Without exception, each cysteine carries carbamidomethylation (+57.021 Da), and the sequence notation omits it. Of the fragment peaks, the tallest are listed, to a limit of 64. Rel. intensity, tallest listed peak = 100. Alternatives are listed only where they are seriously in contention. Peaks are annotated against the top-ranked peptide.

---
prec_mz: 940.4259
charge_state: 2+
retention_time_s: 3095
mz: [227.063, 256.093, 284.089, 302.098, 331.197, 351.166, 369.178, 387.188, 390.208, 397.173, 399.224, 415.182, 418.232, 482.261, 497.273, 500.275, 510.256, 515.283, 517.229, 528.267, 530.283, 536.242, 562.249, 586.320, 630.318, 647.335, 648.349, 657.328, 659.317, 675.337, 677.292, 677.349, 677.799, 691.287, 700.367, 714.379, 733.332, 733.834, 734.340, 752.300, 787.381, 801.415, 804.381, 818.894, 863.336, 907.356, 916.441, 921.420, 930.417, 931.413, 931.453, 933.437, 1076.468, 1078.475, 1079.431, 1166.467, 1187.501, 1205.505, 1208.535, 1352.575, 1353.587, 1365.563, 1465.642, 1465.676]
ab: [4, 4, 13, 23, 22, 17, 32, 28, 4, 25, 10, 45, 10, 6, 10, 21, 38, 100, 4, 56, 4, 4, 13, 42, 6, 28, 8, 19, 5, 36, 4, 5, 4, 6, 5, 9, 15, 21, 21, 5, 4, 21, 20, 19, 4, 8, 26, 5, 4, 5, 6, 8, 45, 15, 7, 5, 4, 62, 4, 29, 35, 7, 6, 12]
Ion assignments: {"331.197": "y3", "418.232": "y4", "515.283": "y5", "586.320": "y6", "714.379": "y7", "801.415": "y8", "916.441": "y9", "1076.468": "y10", "1205.505": "y11", "1352.575": "y12", "1465.676": "y13", "733.332": "y13^2+", "302.098": "b3", "415.182": "b4", "528.267": "b5", "675.337": "b6", "804.381": "b7", "1079.431": "b9", "1166.467": "b10", "1365.563": "b12", "497.273": "y5-18", "1187.501": "y11-18", "227.063": "b2-18", "284.089": "b3-18", "397.173": "b4-18", "510.256": "b5-18", "657.328": "b6-18", "387.188": "a4", "500.275": "a5", "647.335": "a6", "931.413": "prec-18^2+", "369.178": "internal PSPS", "399.224": "internal DGIL", "733.834": "y13^2+ 13C", "734.340": "y13^2+ 13C2", "1353.587": "y12 13C"}
Assignment: EDGILFECDSQAPSPSK
Match probability: 0.99
Molecular formula: C79H122N20O31S
Error: +3.6 ppm
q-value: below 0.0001
Source protein: F-box domain-containing protein (BJG266_LOCUS4267, A0A814B5P0)
Location: 52-68
Stretches of unproven order: E1-G3, P15-K17

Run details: The sample was taken from Adineta vaga. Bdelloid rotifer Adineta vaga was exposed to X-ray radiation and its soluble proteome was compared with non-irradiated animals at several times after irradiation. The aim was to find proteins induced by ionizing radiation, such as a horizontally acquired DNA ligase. Recorded for this sample: material: whole animal soluble protein extract. The protease here was trypsin. The instrument was timsTOF Pro.